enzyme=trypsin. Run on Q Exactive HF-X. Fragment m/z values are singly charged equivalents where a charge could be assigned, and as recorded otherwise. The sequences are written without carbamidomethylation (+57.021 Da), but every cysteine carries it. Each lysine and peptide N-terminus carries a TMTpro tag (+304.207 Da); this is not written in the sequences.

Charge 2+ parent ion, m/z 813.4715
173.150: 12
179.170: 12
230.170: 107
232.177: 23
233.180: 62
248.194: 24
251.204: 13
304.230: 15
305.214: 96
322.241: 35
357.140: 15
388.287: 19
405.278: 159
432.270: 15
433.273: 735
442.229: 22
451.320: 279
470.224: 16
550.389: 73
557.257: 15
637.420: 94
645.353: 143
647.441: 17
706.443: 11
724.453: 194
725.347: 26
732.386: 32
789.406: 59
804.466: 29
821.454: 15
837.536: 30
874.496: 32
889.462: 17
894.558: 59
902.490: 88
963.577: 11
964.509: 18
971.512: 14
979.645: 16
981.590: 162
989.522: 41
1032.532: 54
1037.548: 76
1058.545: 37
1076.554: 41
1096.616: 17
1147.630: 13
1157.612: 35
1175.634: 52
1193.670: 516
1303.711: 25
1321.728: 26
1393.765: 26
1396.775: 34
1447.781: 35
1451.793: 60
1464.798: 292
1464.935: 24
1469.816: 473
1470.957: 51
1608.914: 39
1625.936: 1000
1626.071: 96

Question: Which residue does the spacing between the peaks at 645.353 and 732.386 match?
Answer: It works out to 87.033, which fits serine (S) (residue mass 87.032).

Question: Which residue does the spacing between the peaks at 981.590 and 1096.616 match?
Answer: Here the gap is 115.026, a match for aspartate (D) with its residue mass of 115.027.

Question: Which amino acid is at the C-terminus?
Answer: Lysine, K.

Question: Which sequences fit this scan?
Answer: QPDSGISSVK
Match confidence: 0.99
Alternatives: none

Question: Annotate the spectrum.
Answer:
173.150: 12 none
179.170: 12 none
230.170: 107 none
232.177: 23 none
233.180: 62 none
248.194: 24 none
251.204: 13 none
304.230: 15 none
305.214: 96 cleaved tag
322.241: 35 none
357.140: 15 int PDSG
388.287: 19 none
405.278: 159 a1
432.270: 15 none
433.273: 735 b1
442.229: 22 none
451.320: 279 y1
470.224: 16 int PDSGI
550.389: 73 y2
557.257: 15 int PDSGIS
637.420: 94 y3
645.353: 143 b3
647.441: 17 none
706.443: 11 y4-H2O
724.453: 194 y4
725.347: 26 none
732.386: 32 b4
789.406: 59 b5
804.466: 29 p-H2O^2
821.454: 15 none
837.536: 30 y5
874.496: 32 a6
889.462: 17 none
894.558: 59 y6
902.490: 88 b6
963.577: 11 y7-H2O
964.509: 18 none
971.512: 14 b7-H2O
979.645: 16 none
981.590: 162 y7
989.522: 41 b7
1032.532: 54 none
1037.548: 76 none
1058.545: 37 b8-H2O
1076.554: 41 b8
1096.616: 17 y8
1147.630: 13 a9
1157.612: 35 b9-H2O
1175.634: 52 b9
1193.670: 516 y9
1303.711: 25 none
1321.728: 26 none
1393.765: 26 none
1396.775: 34 none
1447.781: 35 none
1451.793: 60 none
1464.798: 292 none
1464.935: 24 none
1469.816: 473 none
1470.957: 51 none
1608.914: 39 none
1625.936: 1000 p
1626.071: 96 none

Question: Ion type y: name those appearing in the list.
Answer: y1, y2, y3, y4, y5, y6, y7, y8 and y9.

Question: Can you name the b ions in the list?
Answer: b1, b3, b4, b5, b6, b7, b8 and b9.

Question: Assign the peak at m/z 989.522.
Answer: m/z 989.522 is assigned as b7, that is, the first 7 residues (QPDSGIS), charge 1+.

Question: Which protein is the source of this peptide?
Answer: Dolichyl-diphosphooligosaccharide--protein glycosyltransferase subunit 1 (RPN1, A0A9F2Q318), residues 260 to 269.